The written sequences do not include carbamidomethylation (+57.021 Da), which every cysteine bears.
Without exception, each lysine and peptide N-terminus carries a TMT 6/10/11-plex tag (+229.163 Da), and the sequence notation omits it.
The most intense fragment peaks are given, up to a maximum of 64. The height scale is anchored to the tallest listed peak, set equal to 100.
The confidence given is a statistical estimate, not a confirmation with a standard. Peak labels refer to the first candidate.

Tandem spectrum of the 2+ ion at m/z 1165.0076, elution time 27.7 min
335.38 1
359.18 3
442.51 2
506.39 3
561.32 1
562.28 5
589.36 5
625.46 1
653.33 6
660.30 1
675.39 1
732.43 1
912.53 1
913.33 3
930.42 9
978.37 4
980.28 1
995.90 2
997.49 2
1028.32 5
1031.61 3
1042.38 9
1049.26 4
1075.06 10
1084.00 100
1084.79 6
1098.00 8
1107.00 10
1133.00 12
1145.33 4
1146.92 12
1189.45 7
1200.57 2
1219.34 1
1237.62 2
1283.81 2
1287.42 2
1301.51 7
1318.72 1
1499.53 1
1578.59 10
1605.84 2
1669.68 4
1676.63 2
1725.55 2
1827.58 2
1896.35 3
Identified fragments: 359.18 -> b1; 562.28 -> y5-H3PO4; 653.33 -> b3; 675.39 -> y6-H3PO4; 930.42 -> y9-H3PO4; 1028.32 -> y9; 1031.61 -> y10-H3PO4; 1042.38 -> b6; 1189.45 -> y12-H3PO4; 1301.51 -> b9; 1499.53 -> b11; 1578.59 -> y15-H3PO4; 1669.68 -> b13; 1676.63 -> y15
Candidates:
#1 EM(ox)FPYEASTPTGISAS(ph)CR [70%]
#2 EM(ox)FPYEASTPTGIS(ph)ASCR [30%]
Too few site-determining ions to place the modification firmly.
Protein match: Lamina-associated polypeptide 2, isoforms beta/gamma (TMPO, P42167)
Location: 347-364
Species: Homo sapiens
Measured neutral mass: 2328.001 Da

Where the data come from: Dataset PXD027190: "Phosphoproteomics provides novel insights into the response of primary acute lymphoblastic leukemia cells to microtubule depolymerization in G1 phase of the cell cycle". The sample comes from Homo sapiens. The sample: strain: ALL-5 primary acute lymphoblastic leukemia cells; material: cells (G1 phase, elutriated); health: acute lymphoblastic leukemia; medium: Iscove's Modified Dulbecco's Medium with supplements; extract: phosphopeptide enriched (TiO2 and Fe-NTA). The protease used was trypsin. Tandem mass spectra were obtained on Orbitrap Fusion Lumos. The fragment scans are low resolution (about ±0.5 m/z).